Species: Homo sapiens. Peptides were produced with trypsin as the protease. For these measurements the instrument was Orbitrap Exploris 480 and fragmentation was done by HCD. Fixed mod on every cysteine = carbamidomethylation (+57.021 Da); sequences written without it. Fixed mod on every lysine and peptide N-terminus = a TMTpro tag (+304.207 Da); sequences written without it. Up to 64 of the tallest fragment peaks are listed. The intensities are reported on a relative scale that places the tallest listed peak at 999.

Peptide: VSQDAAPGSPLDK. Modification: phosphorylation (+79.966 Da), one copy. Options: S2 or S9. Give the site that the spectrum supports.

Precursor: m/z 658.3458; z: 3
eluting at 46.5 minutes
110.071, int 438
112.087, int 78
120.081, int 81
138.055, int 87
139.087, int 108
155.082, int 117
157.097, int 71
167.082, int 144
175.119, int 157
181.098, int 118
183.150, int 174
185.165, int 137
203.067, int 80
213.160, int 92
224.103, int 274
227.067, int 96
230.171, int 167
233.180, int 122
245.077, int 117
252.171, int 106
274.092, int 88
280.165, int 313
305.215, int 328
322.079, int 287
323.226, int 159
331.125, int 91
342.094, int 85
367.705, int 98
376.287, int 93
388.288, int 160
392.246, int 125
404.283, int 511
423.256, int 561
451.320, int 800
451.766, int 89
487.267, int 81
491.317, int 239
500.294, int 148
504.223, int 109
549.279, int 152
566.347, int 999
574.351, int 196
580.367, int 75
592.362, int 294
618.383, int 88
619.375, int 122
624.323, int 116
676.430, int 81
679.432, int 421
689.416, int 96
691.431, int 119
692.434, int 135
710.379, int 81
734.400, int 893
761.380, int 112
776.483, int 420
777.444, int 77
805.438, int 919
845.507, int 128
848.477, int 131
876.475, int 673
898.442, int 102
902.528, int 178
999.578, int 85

The modification is placed on S9, which gives VSQDAAPGS(+79.97)PLDK. Supporting ion data: b4 at 734.400, b5 at 805.438 and b6 at 876.475. Fit: S9, not S2.

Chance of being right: 0.99
Peaks accounted for: 155.082 [internal PG], 305.215 [cleaved tag], 322.079 [internal PGS(+79.97)], 331.125 [internal SQD], 376.287 [a1], 404.283 [b1], 423.256 [y5-H3PO4²⁺], 451.320 [y1], 451.766 [y6-H3PO4²⁺], 491.317 [b2], 500.294 [y7-H3PO4²⁺], 549.279 [y7²⁺], 566.347 [y2], 619.375 [b3], 679.432 [y3], 734.400 [b4], 776.483 [y4], 777.444 [a5], 805.438 [b5], 845.507 [y5-H3PO4], 848.477 [a6], 876.475 [b6], 902.528 [y6-H3PO4], 999.578 [y7-H3PO4]